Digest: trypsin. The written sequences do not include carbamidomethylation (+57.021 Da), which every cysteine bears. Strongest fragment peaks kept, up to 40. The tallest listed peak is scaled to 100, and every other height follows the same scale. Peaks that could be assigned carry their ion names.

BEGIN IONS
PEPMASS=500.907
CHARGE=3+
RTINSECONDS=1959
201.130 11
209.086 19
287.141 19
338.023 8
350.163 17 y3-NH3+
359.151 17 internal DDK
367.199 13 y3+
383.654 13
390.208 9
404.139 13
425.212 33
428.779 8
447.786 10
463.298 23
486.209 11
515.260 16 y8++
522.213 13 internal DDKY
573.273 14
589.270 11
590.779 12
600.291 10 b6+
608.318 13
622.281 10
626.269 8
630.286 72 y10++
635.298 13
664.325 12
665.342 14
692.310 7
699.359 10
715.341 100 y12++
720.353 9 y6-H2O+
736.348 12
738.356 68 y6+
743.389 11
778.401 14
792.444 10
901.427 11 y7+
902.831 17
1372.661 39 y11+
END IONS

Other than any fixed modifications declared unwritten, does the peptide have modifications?
Yes: deamidation on Q10.

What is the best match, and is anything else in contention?
- AGIDDKYLEQ[+0.9840]YGK - 95%

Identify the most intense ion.
Ion y12++ is the peak at m/z 715.341: the last 12 residues (GIDDKYLEQYGK), charge 2+.

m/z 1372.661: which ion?
Identity of m/z 1372.661: y11+ - the last 11 residues (IDDKYLEQYGK), charge 1+.

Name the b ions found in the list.
b6.

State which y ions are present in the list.
y3, y6, y7, y8, y10, y11 and y12.